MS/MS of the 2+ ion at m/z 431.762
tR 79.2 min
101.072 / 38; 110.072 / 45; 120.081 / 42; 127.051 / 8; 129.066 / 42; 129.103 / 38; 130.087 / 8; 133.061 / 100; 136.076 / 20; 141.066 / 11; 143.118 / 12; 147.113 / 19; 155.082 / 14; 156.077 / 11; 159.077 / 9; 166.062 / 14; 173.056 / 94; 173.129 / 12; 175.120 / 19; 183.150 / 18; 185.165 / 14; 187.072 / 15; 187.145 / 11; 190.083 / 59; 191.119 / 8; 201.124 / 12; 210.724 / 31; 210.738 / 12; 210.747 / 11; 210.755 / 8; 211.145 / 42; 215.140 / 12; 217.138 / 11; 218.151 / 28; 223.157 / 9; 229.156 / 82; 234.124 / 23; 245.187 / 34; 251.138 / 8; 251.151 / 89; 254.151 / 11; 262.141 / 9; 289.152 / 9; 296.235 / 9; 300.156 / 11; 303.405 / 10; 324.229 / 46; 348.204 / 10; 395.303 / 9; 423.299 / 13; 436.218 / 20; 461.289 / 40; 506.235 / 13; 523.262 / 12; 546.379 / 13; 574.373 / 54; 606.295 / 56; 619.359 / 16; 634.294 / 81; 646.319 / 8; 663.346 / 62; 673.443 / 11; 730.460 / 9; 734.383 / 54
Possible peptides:
* LHPLIVGN [99%]
Modifications: none; Bond coverage: 6 of 7; Organism: Drosophila melanogaster; Observed mass: 861.509 Da; Cleavage: one end was not made by the enzyme; Residues the ladder does not order: L1-H2
Peaks accounted for: 110.072 -> imm H | 133.061 -> y1 | 173.056 -> y2-NH3 | 190.083 -> y2 | 223.157 -> a2 | 251.151 -> b2 | 289.152 -> y3 | 324.229 -> int. PLI | 348.204 -> b3 | 423.299 -> int. PLIV | 461.289 -> b4 | 546.379 -> a5 | 574.373 -> b5 | 673.443 -> b6 | 730.460 -> b7

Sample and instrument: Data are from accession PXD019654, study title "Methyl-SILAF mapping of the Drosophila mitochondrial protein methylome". Source organism: Drosophila melanogaster. Enzyme: trypsin. Note that fragmentation was by HCD.